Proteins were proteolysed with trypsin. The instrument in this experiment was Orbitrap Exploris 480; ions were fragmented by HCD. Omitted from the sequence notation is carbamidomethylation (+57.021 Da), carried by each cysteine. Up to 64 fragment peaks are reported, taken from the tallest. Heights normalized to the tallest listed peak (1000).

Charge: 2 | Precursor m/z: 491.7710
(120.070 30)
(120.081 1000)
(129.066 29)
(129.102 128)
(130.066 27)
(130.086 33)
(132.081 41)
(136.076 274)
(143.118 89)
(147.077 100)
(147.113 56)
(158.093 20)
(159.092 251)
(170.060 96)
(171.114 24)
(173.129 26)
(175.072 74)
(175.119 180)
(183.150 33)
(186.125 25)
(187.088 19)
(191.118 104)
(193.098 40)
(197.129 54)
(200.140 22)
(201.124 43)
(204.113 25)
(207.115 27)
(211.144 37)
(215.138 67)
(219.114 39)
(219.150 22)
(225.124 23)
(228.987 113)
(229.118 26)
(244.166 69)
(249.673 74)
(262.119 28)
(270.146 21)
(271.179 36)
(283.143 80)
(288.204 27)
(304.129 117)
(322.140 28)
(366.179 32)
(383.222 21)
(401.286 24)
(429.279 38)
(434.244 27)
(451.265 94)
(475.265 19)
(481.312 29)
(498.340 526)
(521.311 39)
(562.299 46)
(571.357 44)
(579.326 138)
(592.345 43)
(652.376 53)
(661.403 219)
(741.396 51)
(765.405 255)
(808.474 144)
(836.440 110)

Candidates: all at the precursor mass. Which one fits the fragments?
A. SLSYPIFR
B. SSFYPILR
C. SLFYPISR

The answer is B.

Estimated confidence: confident, 99%
Identified fragments:
- F immonium, 120.081
- Y immonium, 136.076
- a(2), 147.077
- y(1)-NH3, 158.093
- b(2), 175.072
- y(1), 175.119
- internal PI-CO, 183.150
- internal PI, 211.144
- y(4)++, 249.673
- y(2)-NH3, 271.179
- y(2), 288.204
- b(3)-H2O, 304.129
- b(3), 322.140
- y(3), 401.286
- y(4)-NH3, 481.312
- y(4), 498.340
- y(5), 661.403
- y(6), 808.474